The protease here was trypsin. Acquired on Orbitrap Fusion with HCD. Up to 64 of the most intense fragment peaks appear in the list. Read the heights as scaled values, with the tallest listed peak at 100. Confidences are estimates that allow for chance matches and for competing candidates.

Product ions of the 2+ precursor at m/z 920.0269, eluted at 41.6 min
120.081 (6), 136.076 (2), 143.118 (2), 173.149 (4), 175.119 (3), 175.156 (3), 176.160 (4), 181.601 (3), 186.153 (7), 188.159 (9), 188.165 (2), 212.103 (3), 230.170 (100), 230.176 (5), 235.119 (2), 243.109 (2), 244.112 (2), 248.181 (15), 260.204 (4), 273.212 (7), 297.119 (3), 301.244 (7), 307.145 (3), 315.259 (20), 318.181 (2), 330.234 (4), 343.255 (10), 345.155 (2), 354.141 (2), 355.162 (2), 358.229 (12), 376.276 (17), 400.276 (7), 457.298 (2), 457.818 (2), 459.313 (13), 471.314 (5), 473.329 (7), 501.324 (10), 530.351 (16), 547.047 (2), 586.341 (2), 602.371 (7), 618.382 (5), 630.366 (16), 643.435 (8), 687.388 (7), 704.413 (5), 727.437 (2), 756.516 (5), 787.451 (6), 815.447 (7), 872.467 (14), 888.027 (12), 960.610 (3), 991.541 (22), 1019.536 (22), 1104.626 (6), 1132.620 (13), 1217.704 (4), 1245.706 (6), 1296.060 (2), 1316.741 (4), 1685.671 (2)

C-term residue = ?
Lysine, i.e. K.

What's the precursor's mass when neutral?
M = (m/z − 1.00728) × 2 = 1838.039 Da.

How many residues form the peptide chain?
It has 13 residues.

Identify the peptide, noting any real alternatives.
(+229.16)-IGTEGQGFLIAM(+15.99)K(+229.16)
Estimated confidence: 99%

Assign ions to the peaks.
376.276	y1
343.255	b1
400.276	b2
501.324	b3
630.366	b4
687.388	b5
815.447	b6
872.467	b7
1019.536	b8
1132.620	b9
1245.706	b10
1316.741	b11
459.313	y2-CH4SO
530.351	y3-CH4SO
643.435	y4-CH4SO
756.516	y5-CH4SO
960.610	y7-CH4SO
315.259	a1
473.329	a3
602.371	a4
787.451	a6
991.541	a8
1104.626	a9
1217.704	a10
888.027	prec-CH4SO++
243.109	int. GQG
318.181	int. GFL
120.081	Imm-F
230.170	cleaved tag